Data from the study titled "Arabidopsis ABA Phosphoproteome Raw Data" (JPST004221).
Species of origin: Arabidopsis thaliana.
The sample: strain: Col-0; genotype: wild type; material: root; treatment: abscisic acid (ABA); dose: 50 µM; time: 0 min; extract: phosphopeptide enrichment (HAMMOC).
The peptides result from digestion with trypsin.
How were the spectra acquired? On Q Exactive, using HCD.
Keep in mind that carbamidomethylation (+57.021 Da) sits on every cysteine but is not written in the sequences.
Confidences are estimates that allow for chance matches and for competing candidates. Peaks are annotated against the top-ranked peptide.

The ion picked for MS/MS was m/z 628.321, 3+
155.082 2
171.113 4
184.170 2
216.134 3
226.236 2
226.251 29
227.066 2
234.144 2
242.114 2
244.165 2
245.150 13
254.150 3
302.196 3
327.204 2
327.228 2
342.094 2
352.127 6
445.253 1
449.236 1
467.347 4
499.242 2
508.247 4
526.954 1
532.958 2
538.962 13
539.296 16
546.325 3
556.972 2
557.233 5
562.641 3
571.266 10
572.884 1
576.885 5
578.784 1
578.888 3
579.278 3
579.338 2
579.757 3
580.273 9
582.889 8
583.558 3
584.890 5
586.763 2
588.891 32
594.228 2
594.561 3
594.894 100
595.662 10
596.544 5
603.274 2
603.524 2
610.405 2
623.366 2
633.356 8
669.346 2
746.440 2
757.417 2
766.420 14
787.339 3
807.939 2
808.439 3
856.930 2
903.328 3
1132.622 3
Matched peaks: 244.165: y2 | 546.325: y5 | 633.356: y6 | 746.440: y7 | 1132.622: y11 | 766.420: y15++ | 856.930: y16++ | 171.113: b2 | 352.127: b3 | 757.417: y15-H2O++ | 807.939: y16-H3PO4++ | 254.150: b3-H3PO4 | 595.662: precursor-H3PO4+++ | 808.439: y16-H3PO4++ iso1
Interpretation: VAT[+79.9663]PSSKPTSTLSSSKPK (strong, 90%)
Modifications: phosphorylation on T3
Formula: C77H136N21O31P
Monoisotopic mass: 1881.9449 Da
Backbone bonds with an ion: 7 of 17
Neutral mass: 1881.941 Da
Order not fixed by the main ion series: V1-A2, P4-K7, P8-T11, S14-K16, P17-K18